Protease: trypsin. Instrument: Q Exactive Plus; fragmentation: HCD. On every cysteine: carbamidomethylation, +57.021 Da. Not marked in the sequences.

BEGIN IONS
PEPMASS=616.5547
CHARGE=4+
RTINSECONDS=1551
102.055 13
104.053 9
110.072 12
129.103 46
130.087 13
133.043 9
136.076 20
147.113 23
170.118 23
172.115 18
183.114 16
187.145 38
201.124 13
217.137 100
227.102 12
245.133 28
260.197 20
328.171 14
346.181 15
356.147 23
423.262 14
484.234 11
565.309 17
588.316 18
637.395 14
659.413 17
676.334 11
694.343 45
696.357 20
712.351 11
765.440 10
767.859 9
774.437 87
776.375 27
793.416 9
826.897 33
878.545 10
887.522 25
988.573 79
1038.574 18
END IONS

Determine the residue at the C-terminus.
Lysine (K)

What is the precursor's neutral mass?
It comes to 2462.190 Da, via (m/z − 1.00728) × 4.

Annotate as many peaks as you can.
- y1 +K, 147.113
- y2 +L, 260.197
- y3 +Y, 423.262
- y4 +K(+86.04), 637.395
- y5 +Q, 765.440
- y6 +L, 878.545
- y7 +C, 1038.574
- y8²⁺ +H, 588.316
- y10²⁺ +SE, 696.357
- y11²⁺ +C, 776.375
- y12²⁺ +T, 826.897
- b6, 712.351
- y1-H2O, 129.103
- y1-NH3, 130.087
- y11-NH3²⁺, 767.859
- b5-H2O, 565.309
- b6-H2O, 694.343
- b7-H2O, 793.416
- a1, 102.055
- a2, 201.124
- internal-PEE, 356.147
- imm. H, 110.072
- imm. C(cam), 133.043
- imm. Y, 136.076

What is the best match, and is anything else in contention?
EVKPEEVTCSEHCLQK(+86.04)YLK (highly likely)

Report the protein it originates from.
Mitochondrial import inner membrane translocase subunit Tim9 (Timm9, Q9WV98), residues 40 to 58.